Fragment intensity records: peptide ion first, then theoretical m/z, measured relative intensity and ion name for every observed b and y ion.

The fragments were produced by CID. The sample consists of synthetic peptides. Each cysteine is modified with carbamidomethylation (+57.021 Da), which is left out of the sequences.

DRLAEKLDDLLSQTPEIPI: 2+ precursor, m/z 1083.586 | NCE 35
342.239 <1> <y3>
456.257 <3> <b4>
568.334 <8> <y5>
585.299 <6> <b5>
669.382 <3> <y6>
713.394 <3> <b6>
791.440 <5> <y14 2+>
797.440 <2> <y7>
799.923 <5> <b14 2+>
826.478 <4> <b7>
848.449 <3> <b15 2+>
855.962 <4> <y15 2+>
884.472 <2> <y8>
891.480 <2> <y16 2+>
912.971 <34> <b16 2+>
941.505 <14> <b8>
948.022 <8> <y17 2+>
969.513 <100> <b17 2+>
997.556 <4> <y9>
1018.039 <5> <b18 2+>
1026.073 <14> <y18 2+>
1056.532 <18> <b9>
1110.641 <2> <y10>
1169.616 <7> <b10>
1225.667 <2> <y11>
1282.700 <17> <b11>
1369.732 <3> <b12>
1497.791 <13> <b13>
1581.873 <7> <y14>
1598.838 <14> <b14>
1824.934 <2> <b16>
1938.018 <5> <b17>

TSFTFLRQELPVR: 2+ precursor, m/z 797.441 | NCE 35
336.155 <2> <b3>
371.240 <20> <y3>
437.203 <2> <b4>
449.267 <2> <y7 2+>
484.324 <97> <y4>
505.809 <2> <y8 2+>
555.783 <3> <b9 2+>
579.343 <4> <y9 2+>
612.325 <2> <b10 2+>
613.367 <10> <y5>
629.867 <3> <y10 2+>
697.356 <2> <b6>
703.401 <7> <y11 2+>
741.425 <27> <y6>
746.917 <7> <y12 2+>
853.457 <12> <b7>
897.526 <1> <y7>
981.515 <6> <b8>
1010.611 <1> <y8>
1110.558 <100> <b9>
1223.642 <44> <b10>
1419.763 <23> <b12>

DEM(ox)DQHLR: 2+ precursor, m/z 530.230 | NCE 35
175.119 <29> <y1>
245.077 <19> <b2>
277.164 <10> <y4 2+>
288.203 <43> <y2>
334.677 <5> <y5 2+>
392.112 <19> <b3>
408.195 <100> <y6 2+>
425.262 <62> <y3>
443.174 <10> <b7 2+>
472.716 <90> <y7 2+>
507.139 <38> <b4>
553.320 <52> <y4>
635.198 <5> <b5>
668.347 <57> <y5>
772.257 <33> <b6>
815.383 <33> <y6>
885.341 <43> <b7>

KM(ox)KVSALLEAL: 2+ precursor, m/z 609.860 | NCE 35
203.139 <4> <y2>
276.138 <3> <b2>
295.670 <2> <b5 2+>
332.182 <5> <y3>
387.731 <5> <b7 2+>
404.233 <4> <b3>
444.273 <24> <b8 2+>
445.266 <6> <y4>
472.295 <3> <y9 2+>
503.301 <13> <b4>
508.794 <48> <b9 2+>
544.313 <100> <b10 2+>
545.812 <7> <y10 2+>
558.350 <5> <y5>
590.333 <5> <b5>
661.370 <7> <b6>
716.419 <4> <y7>
774.454 <21> <b7>
815.487 <2> <y8>
887.538 <30> <b8>
943.582 <6> <y9>
1016.581 <9> <b9>
1087.618 <2> <b10>
1090.618 <13> <y10>

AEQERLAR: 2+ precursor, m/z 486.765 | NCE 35
175.119 <23> <y1>
201.087 <9> <b2>
246.156 <10> <y2>
258.174 <40> <y4 2+>
307.648 <3> <b5 2+>
322.696 <3> <y5 2+>
329.146 <3> <b3>
359.240 <21> <y3>
386.725 <100> <y6 2+>
399.709 <4> <b7 2+>
451.246 <11> <y7 2+>
458.188 <10> <b4>
515.341 <12> <y4>
614.289 <10> <b5>
644.384 <26> <y5>
727.373 <9> <b6>
772.442 <2> <y6>
798.410 <52> <b7>

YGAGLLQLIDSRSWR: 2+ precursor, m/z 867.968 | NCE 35
349.151 <2> <b4>
361.198 <3> <y2>
448.230 <7> <y3>
460.241 <5> <y7 2+>
462.235 <5> <b5>
516.783 <4> <y8 2+>
575.319 <6> <b6>
580.812 <2> <y9 2+>
604.331 <1> <y4>
637.354 <4> <y10 2+>
644.356 <1> <b12 2+>
687.872 <2> <b13 2+>
691.363 <100> <y5>
693.896 <3> <y11 2+>
703.377 <8> <b7>
722.407 <5> <y12 2+>
757.926 <8> <y13 2+>
786.436 <4> <y14 2+>
806.390 <7> <y6>
816.461 <10> <b8>
919.474 <3> <y7>
929.545 <6> <b9>
1032.558 <4> <y8>
1044.572 <33> <b10>
1160.617 <2> <y9>
1273.701 <1> <y10>
1287.706 <7> <b12>
1374.738 <3> <b13>
1560.817 <9> <b14>

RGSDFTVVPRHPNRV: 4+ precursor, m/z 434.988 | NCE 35
194.619 <3> <y3 2+>
243.145 <28> <y4 2+>
282.132 <1> <b5 2+>
292.503 <8> <y7 3+>
301.162 <2> <b3>
311.675 <2> <y5 2+>
325.526 <12> <y8 3+>
332.656 <13> <b6 2+>
358.549 <36> <y9 3+>
372.537 <1> <b10 3+>
382.190 <8> <b7 2+>
388.230 <38> <y3>
389.725 <19> <y6 2+>
392.232 <32> <y10 3+>
416.189 <30> <b4>
418.223 <8> <b11 3+>
438.252 <14> <y7 2+>
441.254 <4> <y11 3+>
479.597 <2> <y12 3+>
485.283 <11> <y4>
487.786 <71> <y8 2+>
488.588 <61> <b13 3+>
537.320 <100> <y9 2+>
558.301 <2> <b10 2+>
563.257 <37> <b5>
587.844 <29> <y10 2+>
622.342 <7> <y5>
626.831 <29> <b11 2+>
664.305 <21> <b6>
763.373 <25> <b7>